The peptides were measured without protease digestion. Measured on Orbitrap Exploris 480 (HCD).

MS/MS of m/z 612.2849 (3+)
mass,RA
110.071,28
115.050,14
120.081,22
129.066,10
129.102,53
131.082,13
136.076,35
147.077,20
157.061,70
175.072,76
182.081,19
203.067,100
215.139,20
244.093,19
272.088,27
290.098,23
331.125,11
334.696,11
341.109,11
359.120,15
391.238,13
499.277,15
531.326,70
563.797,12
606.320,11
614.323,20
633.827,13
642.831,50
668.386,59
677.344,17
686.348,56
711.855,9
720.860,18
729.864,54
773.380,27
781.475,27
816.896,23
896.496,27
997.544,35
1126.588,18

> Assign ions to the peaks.
y5 531.326 | y6 668.386 | y6^2 334.696 | y7 781.475 | y7^2 391.238 | y8 896.496 | y9 997.544 | y9^2 499.277 | y10 1126.588 | y10^2 563.797 | y11^2 614.323 | y12^2 642.831 | y13^2 686.348 | y14^2 729.864 | y15^2 773.380 | y16^2 816.896 | b2 203.067 | b3 290.098 | y12-H2O^2 633.827 | y13-H2O^2 677.344 | y14-H2O^2 720.860 | b3-H2O 272.088 | b4-H2O 359.120 | a2 175.072 | imm H 110.071

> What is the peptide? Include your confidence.
SDSSSSGTETDLHGSLRV
Confidence: very strong, 99%
Competing matches: n/a